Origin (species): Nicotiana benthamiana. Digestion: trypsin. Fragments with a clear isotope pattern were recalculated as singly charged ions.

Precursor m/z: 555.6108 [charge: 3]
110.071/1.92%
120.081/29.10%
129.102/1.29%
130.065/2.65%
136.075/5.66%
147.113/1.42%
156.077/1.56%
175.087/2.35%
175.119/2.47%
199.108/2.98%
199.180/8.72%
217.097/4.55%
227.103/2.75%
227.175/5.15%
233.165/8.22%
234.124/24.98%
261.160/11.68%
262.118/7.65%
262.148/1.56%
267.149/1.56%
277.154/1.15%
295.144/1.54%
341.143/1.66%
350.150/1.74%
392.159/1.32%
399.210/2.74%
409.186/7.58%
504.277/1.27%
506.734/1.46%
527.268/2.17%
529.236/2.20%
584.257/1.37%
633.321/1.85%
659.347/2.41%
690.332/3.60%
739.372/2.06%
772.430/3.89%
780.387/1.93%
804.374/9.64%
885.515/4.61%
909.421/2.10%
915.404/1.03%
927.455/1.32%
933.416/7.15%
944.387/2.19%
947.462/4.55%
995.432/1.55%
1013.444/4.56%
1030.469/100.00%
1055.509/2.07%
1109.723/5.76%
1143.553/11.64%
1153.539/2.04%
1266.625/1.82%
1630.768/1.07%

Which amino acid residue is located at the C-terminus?
Arginine (R).

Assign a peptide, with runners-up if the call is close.
NFFLIPENYQHSR - 0.99

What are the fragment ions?
  110.071 imm H
  120.081 imm F
  136.075 imm Y
  175.119 y1+
  199.108 internal-PE-CO
  199.180 internal-LI-CO
  227.103 internal-PE
  227.175 internal-LI
  233.165 internal-FL-CO
  234.124 a2+
  261.160 internal-FL
  262.118 b2+
  262.148 y2+
  267.149 internal-FF-CO
  295.144 internal-FF
  341.143 internal-PEN
  392.159 b3-NH3+
  399.210 y3+
  409.186 b3+
  506.734 y8-H2O++
  527.268 y4+
  690.332 y5+
  804.374 y6+
  915.404 y7-H2O+
  933.416 y7+
  1013.444 y8-NH3+
  1030.469 y8+
  1143.553 y9+
  1266.625 b10+

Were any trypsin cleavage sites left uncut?
No, none.

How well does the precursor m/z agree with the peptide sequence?
Error in ppm: -0.1 (calculated m/z 555.6108).